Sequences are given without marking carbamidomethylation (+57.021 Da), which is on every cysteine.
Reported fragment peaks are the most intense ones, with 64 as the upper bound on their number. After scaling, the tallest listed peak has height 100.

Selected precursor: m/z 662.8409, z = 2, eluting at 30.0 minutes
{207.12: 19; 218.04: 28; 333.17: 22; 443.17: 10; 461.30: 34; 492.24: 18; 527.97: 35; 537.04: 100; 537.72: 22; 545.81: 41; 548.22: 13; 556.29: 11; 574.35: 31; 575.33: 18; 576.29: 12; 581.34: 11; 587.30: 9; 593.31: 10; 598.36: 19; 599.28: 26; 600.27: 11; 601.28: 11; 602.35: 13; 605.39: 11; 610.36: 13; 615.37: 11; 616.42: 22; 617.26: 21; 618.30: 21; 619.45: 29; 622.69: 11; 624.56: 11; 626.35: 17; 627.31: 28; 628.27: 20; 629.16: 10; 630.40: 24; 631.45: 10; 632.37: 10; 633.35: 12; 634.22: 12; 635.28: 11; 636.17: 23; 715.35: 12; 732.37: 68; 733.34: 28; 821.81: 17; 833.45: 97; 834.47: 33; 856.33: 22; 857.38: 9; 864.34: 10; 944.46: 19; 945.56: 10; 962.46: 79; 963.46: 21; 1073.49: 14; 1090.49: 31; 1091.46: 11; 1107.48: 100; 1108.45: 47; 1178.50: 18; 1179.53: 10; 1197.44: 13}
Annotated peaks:
207.12,a2
218.04,y2
333.17,y3
461.30,y4
492.24,b4
545.81,y10++
556.29,y5-H2O
574.35,y5
593.31,b5
619.45,y11++
627.31,y6-H2O
715.35,y7-NH3
732.37,y7
733.34,y7 13C
833.45,y8
834.47,y8 13C
864.34,b8
944.46,y9-H2O
945.56,y9-H2O 13C
962.46,y9
963.46,y9 13C
1073.49,y10-NH3
1090.49,y10
1091.46,y10 13C
1107.48,b10
1108.45,b10 13C
1178.50,b11
1179.53,b11 13C
Best candidate: SFQETSAIKDAK
ID confidence: almost certain, 99%
Modified residues: none | Elemental formula: C57H93N15O21 | Monoisotopic mass: 1323.6670 Da | Precursor error: +0.2 ppm | Matched intensity: 58% | Backbone bonds with an ion: 10 of 11 | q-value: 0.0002 | Precursor neutral mass: 1323.667 Da

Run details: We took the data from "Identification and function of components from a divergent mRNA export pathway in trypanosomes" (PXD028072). The sample originates from Trypanosoma cruzi Dm28c. The study looks for protein interactors of the mRNA export factors TcSub2 and TceIF4AIII in Trypanosoma cruzi, to find new parts of the trypanosome mRNA maturation and export machinery. Each bait purification is paired with a wild-type control purification. The sample: strain: Dm28c; genotype: wild type. The protease here was trypsin. Spectra were acquired on LTQ Orbitrap XL ETD. Fragments were measured at unit resolution, so match them within 0.5 m/z.